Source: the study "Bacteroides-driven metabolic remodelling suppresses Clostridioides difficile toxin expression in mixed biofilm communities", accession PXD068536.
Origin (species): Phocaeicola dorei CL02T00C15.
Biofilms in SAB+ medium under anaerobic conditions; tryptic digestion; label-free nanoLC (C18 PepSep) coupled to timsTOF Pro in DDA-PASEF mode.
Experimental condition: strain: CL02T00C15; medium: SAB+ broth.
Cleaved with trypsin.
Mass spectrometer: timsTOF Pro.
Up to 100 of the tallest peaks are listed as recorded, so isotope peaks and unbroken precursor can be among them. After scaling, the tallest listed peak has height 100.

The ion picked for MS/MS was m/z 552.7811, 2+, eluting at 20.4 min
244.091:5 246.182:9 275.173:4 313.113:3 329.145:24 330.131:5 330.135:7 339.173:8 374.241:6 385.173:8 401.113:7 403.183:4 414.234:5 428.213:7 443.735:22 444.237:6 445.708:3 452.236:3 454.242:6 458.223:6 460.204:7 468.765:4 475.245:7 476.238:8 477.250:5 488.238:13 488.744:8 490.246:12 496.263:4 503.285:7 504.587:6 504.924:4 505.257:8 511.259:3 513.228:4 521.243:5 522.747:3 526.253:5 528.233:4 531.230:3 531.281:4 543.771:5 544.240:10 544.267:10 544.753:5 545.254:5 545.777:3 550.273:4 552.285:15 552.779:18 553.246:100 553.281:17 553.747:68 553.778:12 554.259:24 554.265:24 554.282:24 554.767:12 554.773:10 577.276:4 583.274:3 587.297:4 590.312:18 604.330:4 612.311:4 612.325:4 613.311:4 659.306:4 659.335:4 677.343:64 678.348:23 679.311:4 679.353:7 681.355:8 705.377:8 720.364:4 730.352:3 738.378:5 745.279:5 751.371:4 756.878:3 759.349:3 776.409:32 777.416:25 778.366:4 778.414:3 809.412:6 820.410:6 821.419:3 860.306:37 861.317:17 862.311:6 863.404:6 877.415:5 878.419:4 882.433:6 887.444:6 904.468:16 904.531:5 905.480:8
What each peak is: 275.173 = y3, 374.241 = y4, 503.285 = y5, 590.312 = y6, 677.343 = y7, 339.173 = y7++, 776.409 = y8, 904.468 = y9, 329.145 = b3, 428.213 = b4, 659.335 = y7-H2O, 887.444 = y9-NH3, 443.735 = y9-H2O++, 543.771 = precursor-H2O++, 544.267 = precursor-NH3++, 552.779 = precursor++, 403.183 = internal VSSE, 444.237 = y9-H2O++ isotope, 553.281 = precursor++ isotope, 553.778 = precursor++ 2nd isotope, 678.348 = y7 isotope, 679.353 = y7 2nd isotope, 777.416 = y8 isotope, 778.414 = y8 2nd isotope, 905.480 = y9 isotope
Top candidate: AEQVSSEVAGK [high]
Chemical formula: C45H77N13O19
Precursor mass error: +1.6 ppm
Share of listed intensity explained: 35%
Bonds covered: 7 of 10
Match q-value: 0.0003
Protein: YtxH domain-containing protein (CE91St7_44920, A0A076IWA2)
Precursor neutral mass: 1103.548 Da
Residues whose order the peaks leave open: A1-E2, A9-K11